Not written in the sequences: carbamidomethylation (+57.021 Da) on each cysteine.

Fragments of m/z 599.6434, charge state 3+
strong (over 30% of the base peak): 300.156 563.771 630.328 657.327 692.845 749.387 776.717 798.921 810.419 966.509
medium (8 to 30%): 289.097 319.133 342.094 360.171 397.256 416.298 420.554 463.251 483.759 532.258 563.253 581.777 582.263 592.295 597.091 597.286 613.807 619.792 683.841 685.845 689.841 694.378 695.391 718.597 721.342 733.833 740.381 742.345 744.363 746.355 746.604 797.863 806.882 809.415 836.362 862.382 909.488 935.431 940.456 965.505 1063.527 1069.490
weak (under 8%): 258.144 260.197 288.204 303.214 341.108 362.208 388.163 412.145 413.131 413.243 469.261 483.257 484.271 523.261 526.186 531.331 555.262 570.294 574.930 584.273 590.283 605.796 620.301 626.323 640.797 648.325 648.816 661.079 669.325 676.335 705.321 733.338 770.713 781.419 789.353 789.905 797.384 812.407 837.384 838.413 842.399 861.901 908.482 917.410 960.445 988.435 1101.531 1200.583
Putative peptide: AEVLASSSDRPTADHLK
Estimated confidence: confident
Calculated monoisotopic mass: 1795.9064 Da
Share of listed intensity explained: 29%
Cleavages seen: 10 of 16
Species: Myxococcus xanthus
Measured neutral mass: 1795.908 Da
Matched peaks: 260.197 y2; 300.156 b3; 397.256 y3; 413.243 b4; 469.261 y8++; 484.271 b5; 570.294 y10++; 613.807 y11++; 648.325 y12-H2O++; 648.816 y12-NH3++; 657.327 y12++; 683.841 y13-H2O++; 692.845 y13++; 740.381 y14-H2O++; 749.387 y14++; 781.419 y7; 798.921 y15++

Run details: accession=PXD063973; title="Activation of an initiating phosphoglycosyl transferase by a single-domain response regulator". Sample species: Myxococcus xanthus DK 1622. Cells grown exponentially in 1% CTT broth; whole-cell SLS lysis, trypsin digest and DIA, or biotin labelling, streptavidin pull-down and on-bead digest with DDA; nanoLC C18, Orbitrap Exploris 480, HCD. Sample details: strain: DK1622 background; material: cells. Proteolytic enzyme: trypsin. Precursors were fragmented using HCD; instrument: Orbitrap Exploris 480.